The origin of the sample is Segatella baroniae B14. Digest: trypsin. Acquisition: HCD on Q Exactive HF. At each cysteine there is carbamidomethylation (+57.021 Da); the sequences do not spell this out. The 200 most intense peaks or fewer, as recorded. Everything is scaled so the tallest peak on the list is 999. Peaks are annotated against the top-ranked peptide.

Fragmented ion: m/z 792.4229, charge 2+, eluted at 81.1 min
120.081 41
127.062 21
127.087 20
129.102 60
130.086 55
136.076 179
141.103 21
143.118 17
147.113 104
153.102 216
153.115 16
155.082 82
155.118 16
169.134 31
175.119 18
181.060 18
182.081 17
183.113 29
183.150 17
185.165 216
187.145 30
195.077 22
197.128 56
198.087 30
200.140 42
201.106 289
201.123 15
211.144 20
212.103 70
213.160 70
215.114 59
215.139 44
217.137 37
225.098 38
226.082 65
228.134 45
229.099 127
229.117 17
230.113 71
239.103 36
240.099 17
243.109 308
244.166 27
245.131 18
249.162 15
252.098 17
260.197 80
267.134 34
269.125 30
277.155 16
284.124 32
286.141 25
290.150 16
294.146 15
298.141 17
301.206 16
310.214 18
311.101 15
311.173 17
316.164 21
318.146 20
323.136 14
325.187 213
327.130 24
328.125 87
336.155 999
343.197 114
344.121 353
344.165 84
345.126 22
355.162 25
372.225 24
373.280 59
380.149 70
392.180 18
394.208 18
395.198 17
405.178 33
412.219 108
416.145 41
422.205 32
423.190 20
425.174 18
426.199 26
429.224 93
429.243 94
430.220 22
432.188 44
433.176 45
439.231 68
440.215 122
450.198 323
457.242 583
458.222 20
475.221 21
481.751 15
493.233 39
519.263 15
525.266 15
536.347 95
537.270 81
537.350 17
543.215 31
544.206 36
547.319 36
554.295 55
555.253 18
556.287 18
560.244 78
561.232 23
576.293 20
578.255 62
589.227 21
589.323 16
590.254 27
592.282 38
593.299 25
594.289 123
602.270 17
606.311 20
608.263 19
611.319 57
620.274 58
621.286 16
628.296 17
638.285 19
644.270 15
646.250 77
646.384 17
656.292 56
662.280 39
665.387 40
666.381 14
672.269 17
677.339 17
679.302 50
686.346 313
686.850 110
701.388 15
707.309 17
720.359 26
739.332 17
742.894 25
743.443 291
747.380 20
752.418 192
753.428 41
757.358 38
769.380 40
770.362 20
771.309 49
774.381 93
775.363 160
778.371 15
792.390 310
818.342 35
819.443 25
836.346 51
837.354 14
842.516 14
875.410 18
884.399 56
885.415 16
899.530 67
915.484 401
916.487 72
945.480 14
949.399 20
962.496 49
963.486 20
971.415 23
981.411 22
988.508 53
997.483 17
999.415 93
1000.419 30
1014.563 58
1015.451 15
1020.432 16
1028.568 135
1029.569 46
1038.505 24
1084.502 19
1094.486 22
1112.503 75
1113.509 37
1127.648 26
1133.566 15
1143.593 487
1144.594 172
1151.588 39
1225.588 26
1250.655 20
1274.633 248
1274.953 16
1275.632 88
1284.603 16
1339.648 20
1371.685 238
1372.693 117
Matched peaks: 129.102 -> y1-H2O, 130.086 -> y1-NH3, 136.076 -> immonium Y, 147.113 -> y1, 185.165 -> a2, 213.160 -> b2, 260.197 -> y2, 310.214 -> b3, 373.280 -> y3, 392.180 -> internal DIY, 493.233 -> internal IYSE, 536.347 -> y4, 537.350 -> y4 isotope, 620.274 -> internal PMDIY, 665.387 -> y5, 677.339 -> y11-H2O++, 686.346 -> y11++, 686.850 -> y11++ isotope, 707.309 -> internal PMDIYS, 742.894 -> y12++, 752.418 -> y6, 753.428 -> y6 isotope, 915.484 -> y7, 916.487 -> y7 isotope, 1028.568 -> y8, 1029.569 -> y8 isotope, 1143.593 -> y9, 1144.594 -> y9 isotope, 1274.633 -> y10, 1275.632 -> y10 isotope, 1371.685 -> y11, 1372.693 -> y11 isotope
Possible sequences:
#1 VLPMDIYSEYLIK, high
Mods: none; Elemental formula: C75H118N14O21S; Calculated mass: 1582.8317 Da; Explained intensity: 29%; Source protein: Na(+)-translocating NADH-quinone reductase subunit A (nqrA, D8DWC1); Position in protein: 385-397
Probable co-eluting peptide: GIGSFGSTAPLYVIDGVPVGTTIR, charge 3, m/z 793.09; its peaks: 175.119 -> y1, 228.134 -> b3, 547.319 -> y5, 646.384 -> y6, 743.443 -> y7, 778.371 -> b9, 899.530 -> y9, 988.508 -> b11, 1014.563 -> y10, 1127.648 -> y11